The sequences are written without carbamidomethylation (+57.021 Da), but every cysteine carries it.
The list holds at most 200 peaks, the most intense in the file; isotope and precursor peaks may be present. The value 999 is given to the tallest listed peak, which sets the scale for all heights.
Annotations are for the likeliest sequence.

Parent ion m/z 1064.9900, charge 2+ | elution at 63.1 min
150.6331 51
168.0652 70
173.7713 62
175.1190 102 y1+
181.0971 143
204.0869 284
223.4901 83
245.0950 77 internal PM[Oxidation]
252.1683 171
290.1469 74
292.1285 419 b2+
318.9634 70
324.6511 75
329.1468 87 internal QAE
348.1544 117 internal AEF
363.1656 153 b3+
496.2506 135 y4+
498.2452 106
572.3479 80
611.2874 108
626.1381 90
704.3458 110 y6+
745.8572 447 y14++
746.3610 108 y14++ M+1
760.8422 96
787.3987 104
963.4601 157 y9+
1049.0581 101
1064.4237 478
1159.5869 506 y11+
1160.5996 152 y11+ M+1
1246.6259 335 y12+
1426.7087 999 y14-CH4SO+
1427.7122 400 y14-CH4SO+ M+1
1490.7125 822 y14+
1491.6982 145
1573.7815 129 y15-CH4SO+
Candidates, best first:
1. YQAEFPM[Oxidation]SPVTSAHAGTYR, probability 99%
PTMs: oxidation on M7 | Monoisotopic mass: 2127.9684 Da | Mass error: -1.4 ppm | Intensity explained: 69% | Bond coverage: 9 of 18 | Stretches of unproven order: Y1-Q2, E4-F5, P6-M7, P9-V10, T11-A13, H14-A15, G16-Y18

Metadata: The biological source of the sample is Homo sapiens. Conditions of this sample: material: monocyte culture supernatant (secretome); method: SDS-PAGE in-gel digest, nanoLC-MS/MS Q Exactive HCD, label-free. Proteins were proteolysed with trypsin. Fragmentation technique: HCD.